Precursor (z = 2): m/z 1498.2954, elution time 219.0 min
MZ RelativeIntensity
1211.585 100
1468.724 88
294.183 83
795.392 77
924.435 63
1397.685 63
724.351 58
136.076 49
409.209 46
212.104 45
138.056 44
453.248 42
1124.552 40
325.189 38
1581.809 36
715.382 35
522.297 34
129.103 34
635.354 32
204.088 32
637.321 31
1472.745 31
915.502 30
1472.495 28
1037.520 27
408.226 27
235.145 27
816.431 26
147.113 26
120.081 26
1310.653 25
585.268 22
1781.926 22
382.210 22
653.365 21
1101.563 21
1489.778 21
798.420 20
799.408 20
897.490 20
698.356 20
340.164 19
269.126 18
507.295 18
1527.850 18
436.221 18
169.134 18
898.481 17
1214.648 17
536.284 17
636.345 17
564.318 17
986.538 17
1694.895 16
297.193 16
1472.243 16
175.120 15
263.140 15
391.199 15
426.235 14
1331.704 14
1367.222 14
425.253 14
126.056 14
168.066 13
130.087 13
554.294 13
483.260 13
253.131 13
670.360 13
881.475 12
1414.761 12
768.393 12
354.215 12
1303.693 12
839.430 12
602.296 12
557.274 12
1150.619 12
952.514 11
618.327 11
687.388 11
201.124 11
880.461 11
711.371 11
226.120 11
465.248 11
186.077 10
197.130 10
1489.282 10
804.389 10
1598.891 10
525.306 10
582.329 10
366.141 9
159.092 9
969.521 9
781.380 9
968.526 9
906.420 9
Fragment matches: y1+ +K = 147.113, y2+ +F = 294.183, y3+ +D = 409.209, y4+ +I = 522.297, y5+ +D = 637.321, y6+ +S = 724.351, y7+ +A = 795.392, y8+ +E = 924.435, y9+ +L = 1037.520, y10+ +S = 1124.552, y11+ +S = 1211.585, y12+ +V = 1310.653, y13+ +S = 1397.685, y14+ +A = 1468.724, y15+ +I = 1581.809, y16+ +L = 1694.895, y17+ +S = 1781.926, y26++ = 1331.704, y27++ +A = 1367.222, b2+ +YV = 263.140, b4+ +AG = 391.199, b6+ +PN = 602.296, b7+ +L = 715.382, b8+ +T = 816.431, b9+ +V = 915.502, b10+ +A = 986.538, b11+ +D = 1101.563, b12+ +L = 1214.648, b14+ +SL = 1414.761, b15+ +I = 1527.850, b16+ +A = 1598.891, y1-H2O+ = 129.103, y1-NH3+ = 130.087, y8-H2O+ = 906.420, y16-NH3++ = 839.430, b6-NH3+ = 585.268, b7-NH3+ = 698.356, b8-H2O+ = 798.420, b8-NH3+ = 799.408, b9-H2O+ = 897.490, b10-H2O+ = 968.526, a2+ = 235.145, a7+ = 687.388, parent-H2O++ = 1489.282, parent-NH3++ = 1489.778, int. TV = 201.124, int. PN = 212.104, int. AGP = 226.120, int. GPN = 269.126, int. PNL = 325.189, int. AGPN = 340.164, int. GPNL = 382.210, int. PNLT = 426.235, int. PNLTV = 525.306, immonium F = 120.081, immonium Y = 136.076, b10-H2O+ iso1 = 969.521
Peptide: YVAGPNLTVADLSLIASVSSLEASDIDFK (confident)
Mods: none; Chemical formula: C134H215N31O46; Monoisotopic mass: 2994.5437 Da; Precursor mass error: +10.8 ppm; Intensity explained: 69%; Bonds covered: 26 of 28; Precursor neutral mass: 2994.576 Da; Order not shown by the fragments: Y1-V2, P5-N6

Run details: Sample source (organism): Bombyx mori. Recorded for this sample: extract: HILIC glycopeptide enrichment, trypsin in-solution digest. The peptides come from proteins digested with trypsin. Mass spectrometer: Q Exactive HF. Fragmentation method: HCD.